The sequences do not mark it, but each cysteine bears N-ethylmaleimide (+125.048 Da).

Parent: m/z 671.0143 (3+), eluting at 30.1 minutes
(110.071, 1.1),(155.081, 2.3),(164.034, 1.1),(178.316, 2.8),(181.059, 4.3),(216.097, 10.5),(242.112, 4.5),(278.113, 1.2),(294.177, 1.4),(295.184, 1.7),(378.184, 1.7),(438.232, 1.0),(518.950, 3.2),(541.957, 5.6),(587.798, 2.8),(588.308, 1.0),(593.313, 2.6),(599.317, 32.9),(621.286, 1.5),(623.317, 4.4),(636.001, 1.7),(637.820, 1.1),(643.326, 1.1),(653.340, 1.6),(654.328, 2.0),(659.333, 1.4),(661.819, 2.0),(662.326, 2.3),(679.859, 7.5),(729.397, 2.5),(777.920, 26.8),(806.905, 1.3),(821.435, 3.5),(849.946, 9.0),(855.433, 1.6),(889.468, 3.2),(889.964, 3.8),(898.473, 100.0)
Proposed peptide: SQPGSPVLAAQGSSRPGTASR (prob. 90%)
Molecular formula: C82H139N29O30; Theoretical neutral mass: 2010.0243 Da; Explained intensity: 83%; Measured neutral mass: 2010.021 Da; Order not fixed by the main ion series: S1-Q2, A10-R15, P16-R21
Peak assignments: PG internal = 155.081, b2 = 216.097, PGS internal = 242.112, PGSPV internal = 438.232, y12^2 = 587.798, y6 = 588.308, y19^3 = 599.317, y13^2 = 623.317, y14^2 = 679.859, y15^2 = 729.397, y16^2 = 777.920, y17^2 = 821.435, y18^2 = 849.946, y19-H2O^2 = 889.468, y19-NH3^2 = 889.964, y19^2 = 898.473

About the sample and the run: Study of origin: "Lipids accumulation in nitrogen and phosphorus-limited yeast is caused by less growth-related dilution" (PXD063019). The study covers Yarrowia lipolytica and Rhodotorula toruloides. Proteins were proteolysed with trypsin. MS/MS fragmentation: HCD.